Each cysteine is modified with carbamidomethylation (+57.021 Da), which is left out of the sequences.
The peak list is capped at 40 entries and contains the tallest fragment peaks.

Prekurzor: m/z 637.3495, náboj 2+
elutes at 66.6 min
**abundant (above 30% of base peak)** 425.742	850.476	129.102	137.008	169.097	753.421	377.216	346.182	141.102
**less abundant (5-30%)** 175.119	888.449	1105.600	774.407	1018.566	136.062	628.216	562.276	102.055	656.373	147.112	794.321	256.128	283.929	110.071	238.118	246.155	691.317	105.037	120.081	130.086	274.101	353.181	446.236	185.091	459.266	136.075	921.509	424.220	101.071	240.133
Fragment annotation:
141.102: a2
169.097: b2
175.119: y1
185.091: PS internal
238.118: b3-H2O
256.128: b3
353.181: b4
377.216: y7²⁺
424.220: b5
425.742: y8²⁺
446.236: y4
656.373: y6
753.421: y7
850.476: y8
921.509: y9
1018.566: y10
1105.600: y11
Possible peptides: {"APSPAPPPLPSSR": "near certain, 99%"}
Modified residues: none; Monoisotopic mass: 1272.6826 Da; Precursor mass error: +1.4 ppm; Share of listed intensity explained: 51%; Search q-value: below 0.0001

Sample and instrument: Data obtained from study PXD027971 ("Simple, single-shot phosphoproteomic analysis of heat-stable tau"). The study covers Macaca mulatta and Rattus norvegicus. The sample: material: dorsolateral prefrontal cortex; time: 28.6 years of age; age group: aged; extract: heat-stable fraction, total lysate (unenriched). The proteins underwent trypsin digestion. MS used: Q Exactive.